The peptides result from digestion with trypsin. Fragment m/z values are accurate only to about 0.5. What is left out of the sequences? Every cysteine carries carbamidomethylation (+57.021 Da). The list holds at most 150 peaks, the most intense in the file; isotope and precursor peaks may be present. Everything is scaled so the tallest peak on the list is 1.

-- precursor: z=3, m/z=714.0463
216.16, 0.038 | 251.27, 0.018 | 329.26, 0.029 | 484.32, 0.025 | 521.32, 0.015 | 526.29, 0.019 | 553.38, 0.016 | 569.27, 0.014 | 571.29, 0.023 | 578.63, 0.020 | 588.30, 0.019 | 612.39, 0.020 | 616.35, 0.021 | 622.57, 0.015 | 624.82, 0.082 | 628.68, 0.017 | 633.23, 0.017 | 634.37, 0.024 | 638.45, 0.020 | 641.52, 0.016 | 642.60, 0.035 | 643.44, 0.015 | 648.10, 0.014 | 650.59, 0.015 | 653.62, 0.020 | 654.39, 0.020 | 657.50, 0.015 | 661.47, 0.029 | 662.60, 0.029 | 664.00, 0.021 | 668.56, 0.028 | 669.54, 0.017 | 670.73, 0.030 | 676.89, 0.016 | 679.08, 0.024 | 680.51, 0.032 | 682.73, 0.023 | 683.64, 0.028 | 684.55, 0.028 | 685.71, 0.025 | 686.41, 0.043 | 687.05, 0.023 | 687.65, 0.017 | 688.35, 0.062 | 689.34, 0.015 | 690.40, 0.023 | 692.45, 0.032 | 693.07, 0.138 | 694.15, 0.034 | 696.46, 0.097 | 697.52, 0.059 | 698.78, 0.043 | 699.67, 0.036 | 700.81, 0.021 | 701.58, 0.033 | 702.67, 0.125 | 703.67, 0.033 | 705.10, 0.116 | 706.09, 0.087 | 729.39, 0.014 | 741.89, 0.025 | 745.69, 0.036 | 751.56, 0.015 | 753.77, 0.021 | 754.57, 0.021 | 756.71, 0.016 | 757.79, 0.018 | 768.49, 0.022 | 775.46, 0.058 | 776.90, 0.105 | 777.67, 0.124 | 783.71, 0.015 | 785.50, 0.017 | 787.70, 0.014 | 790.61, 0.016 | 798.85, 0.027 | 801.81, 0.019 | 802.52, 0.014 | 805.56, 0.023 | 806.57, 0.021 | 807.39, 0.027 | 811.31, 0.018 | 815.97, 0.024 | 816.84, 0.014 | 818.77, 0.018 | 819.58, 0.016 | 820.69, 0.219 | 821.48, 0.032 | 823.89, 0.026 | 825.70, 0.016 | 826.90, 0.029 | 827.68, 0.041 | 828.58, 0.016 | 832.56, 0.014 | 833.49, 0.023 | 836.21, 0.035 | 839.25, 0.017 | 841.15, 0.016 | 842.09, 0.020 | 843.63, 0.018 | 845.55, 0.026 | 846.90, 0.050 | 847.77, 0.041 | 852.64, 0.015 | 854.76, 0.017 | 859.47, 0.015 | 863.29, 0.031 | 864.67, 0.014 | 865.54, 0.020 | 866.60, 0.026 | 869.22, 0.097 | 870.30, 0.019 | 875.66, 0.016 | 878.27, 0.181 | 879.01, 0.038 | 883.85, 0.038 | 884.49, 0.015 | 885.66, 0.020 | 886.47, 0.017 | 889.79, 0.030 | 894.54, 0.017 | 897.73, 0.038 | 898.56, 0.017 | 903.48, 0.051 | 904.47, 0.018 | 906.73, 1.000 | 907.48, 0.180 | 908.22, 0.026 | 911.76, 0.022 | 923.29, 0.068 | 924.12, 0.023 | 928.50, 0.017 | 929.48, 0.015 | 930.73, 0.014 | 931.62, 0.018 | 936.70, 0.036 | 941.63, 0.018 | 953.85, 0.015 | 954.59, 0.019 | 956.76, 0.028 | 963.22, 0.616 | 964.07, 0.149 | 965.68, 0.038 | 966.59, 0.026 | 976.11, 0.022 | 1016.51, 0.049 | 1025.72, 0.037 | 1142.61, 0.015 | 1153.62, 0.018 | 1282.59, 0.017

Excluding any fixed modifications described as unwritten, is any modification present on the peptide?
No modification to report.

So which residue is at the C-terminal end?
It is lysine (K).

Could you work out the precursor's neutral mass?
2139.117 Da, found by subtracting 1.00728 from the m/z and multiplying the difference by 3.

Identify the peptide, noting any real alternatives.
1. TNIGDSPVTVDTLGHLPYLK (very high, 99%)

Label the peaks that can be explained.
216.16 → b2
329.26 → b3
776.90 → y14^2+
820.69 → y15^2+
869.22 → y16-H2O^2+
878.27 → y16^2+
906.73 → y17^2+
963.22 → y18^2+

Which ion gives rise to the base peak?
The peak at m/z 906.73 is y17^2+: the last 17 residues (GDSPVTVDTLGHLPYLK), charge 2+.

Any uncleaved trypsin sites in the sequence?
No, none.

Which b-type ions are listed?
b2 and b3.